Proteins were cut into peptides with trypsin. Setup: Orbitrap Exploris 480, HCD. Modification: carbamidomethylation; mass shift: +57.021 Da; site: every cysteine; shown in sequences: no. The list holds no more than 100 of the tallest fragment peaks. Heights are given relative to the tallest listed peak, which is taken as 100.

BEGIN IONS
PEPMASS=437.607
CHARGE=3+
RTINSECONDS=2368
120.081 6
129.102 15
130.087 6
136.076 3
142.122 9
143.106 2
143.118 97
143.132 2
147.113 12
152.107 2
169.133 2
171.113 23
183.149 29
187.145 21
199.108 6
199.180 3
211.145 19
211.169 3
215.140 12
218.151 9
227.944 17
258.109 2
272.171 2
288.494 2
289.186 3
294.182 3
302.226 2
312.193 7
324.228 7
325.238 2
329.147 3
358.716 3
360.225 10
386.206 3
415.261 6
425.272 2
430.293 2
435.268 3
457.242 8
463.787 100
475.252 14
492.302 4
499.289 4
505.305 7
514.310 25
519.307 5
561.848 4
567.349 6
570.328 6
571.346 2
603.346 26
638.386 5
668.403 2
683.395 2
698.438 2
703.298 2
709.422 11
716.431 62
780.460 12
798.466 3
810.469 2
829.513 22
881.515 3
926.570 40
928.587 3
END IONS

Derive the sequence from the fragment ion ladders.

The precursor's neutral mass is 1309.799 Da, given m/z 437.607 and charge 3+.

For the y series, read from the C-terminus and start from water plus a proton (19.018):
y1 147.113: +128.095 = K
y2 218.151: +71.038 = A
y3 289.186: +71.035 = A
y4 360.225: +71.039 = A
y5 475.252: +115.027 = D
y6 603.346: +128.094 = K
y7 716.431: +113.085 = L/I
y8 829.513: +113.082 = L/I
y9 926.570: +97.057 = P
Delta (MH+ - last y): 384.24 = a gap that this step does not resolve

Partial sequence: [384.24]PLLKDAAAK. Read L as L or I.

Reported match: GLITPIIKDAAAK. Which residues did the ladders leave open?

- GLIT: calculated 384.237, observed 384.24
The whole peptide comes to 1309.797 Da, against 1309.799 measured.

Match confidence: 99%
Assignments:
463.79	y(9)²⁺
143.12	a(2)
716.43	y(7)
926.57	y(9)
183.15	internal PI-CO
603.35	y(6)
514.31	y(10)²⁺
171.11	b(2)
829.51	y(8)
187.15	internal IT-CO
211.15	internal PI
129.10	y(1)-H2O
475.25	y(5)
215.14	internal IT
147.11	y(1)
360.23	y(4)
218.15	y(2)
457.24	y(5)-H2O
505.31	y(10)-H2O²⁺
312.19	internal ITP
324.23	internal PII
415.26	y(8)²⁺
130.09	y(1)-NH3
199.11	internal TP
567.35	internal PIIKD
638.39	internal PIIKDA
561.85	y(11)-H2O²⁺
386.21	internal KDAA
294.18	internal ITP-H2O
329.15	internal DAAA
358.72	y(7)²⁺
289.19	y(3)
258.11	internal DAA